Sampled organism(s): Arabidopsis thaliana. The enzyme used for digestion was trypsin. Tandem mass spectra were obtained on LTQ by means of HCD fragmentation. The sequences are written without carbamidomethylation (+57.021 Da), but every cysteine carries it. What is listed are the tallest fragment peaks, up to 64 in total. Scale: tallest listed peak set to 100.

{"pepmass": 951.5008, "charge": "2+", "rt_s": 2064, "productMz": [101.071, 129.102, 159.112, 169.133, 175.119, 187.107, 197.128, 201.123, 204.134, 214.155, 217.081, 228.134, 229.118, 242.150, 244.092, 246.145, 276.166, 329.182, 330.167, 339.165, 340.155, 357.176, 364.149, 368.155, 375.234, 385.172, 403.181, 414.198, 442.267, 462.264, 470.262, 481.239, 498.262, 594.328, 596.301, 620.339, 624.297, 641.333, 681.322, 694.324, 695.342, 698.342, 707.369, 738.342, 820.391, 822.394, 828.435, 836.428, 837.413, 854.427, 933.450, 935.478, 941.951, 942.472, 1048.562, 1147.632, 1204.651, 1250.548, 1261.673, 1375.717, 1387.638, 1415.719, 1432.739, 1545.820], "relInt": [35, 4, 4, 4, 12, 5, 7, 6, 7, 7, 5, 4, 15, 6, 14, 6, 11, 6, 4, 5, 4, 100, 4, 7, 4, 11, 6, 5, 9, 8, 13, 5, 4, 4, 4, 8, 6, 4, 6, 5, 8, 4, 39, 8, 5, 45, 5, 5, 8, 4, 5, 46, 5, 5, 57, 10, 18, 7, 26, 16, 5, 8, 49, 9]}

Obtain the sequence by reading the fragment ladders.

Precursor m/z = 951.5008, charge = 2+, neutral mass = 1900.987 Da.

y series, read from the C-terminus, starting from water plus a proton (19.018):
y1 175.119: +156.101 = R
y2 276.166: +101.047 = T
y3 375.234: +99.068 = V
y4 462.264: +87.030 = S
y6 620.339: +158.075 = a gap that may be A + S, or G + T (this step gives no order)
y7 707.369: +87.030 = S
y8 822.394: +115.025 = D
y9 935.478: +113.084 = L/I
y10 1048.562: +113.084 = L/I
y11 1147.632: +99.070 = V
y12 1204.651: +57.019 = G
y13 1261.673: +57.022 = G
y14 1375.717: +114.044 = N
y15 1432.739: +57.022 = G
y16 1545.820: +113.081 = L/I
Delta mass, final y ion to intact peptide (MH+): 356.17 = residues not identified by this step

b series | from N-terminus | start H+ (1.007):
b2 229.118: +228.111 = a gap that may be D + L/I, or E + V, or M + P (this step gives no order)
b3 357.176: +128.058 = Q
b4 470.262: +113.086 = L/I
b(n) 698.342: +228.080 = a gap that may be M + P, or N + N (this step gives no order)

Putting the steps together: {228.111}QLGNGGVLLDS{158.075}SVTR. This is not a full sequence. I and L are not distinguished.

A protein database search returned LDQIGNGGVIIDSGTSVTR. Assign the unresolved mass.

The gap of 228.111 is LD, calculated 228.111.
The gap of 158.075 is GT, calculated 158.069.
Its calculated mass is 1900.985 Da, and the precursor gives 1900.987.

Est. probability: 0.99
Matched peaks:
y1: 175.119
y2: 276.166
y3: 375.234
y4: 462.264
y6: 620.339
y7: 707.369
y8: 822.394
y9: 935.478
y10: 1048.562
y11: 1147.632
y12: 1204.651
y13: 1261.673
y14: 1375.717
y15: 1432.739
y16: 1545.820
b2: 229.118
b3: 357.176
b4: 470.262
b7: 698.342
y15-NH3: 1415.719
y17-H2O^2: 828.435
b3-H2O: 339.165
b6-NH3: 624.297
b7-NH3: 681.322
b8-NH3: 738.342
b9-H2O: 836.428
b9-NH3: 837.413
a2: 201.123
a3: 329.182
a4: 442.267
int. SV-CO: 159.112
int. SV: 187.107
int. QI-CO: 214.155
int. QI: 242.150
int. DQ: 244.092
int. DQIG: 414.198
imm(Q): 101.071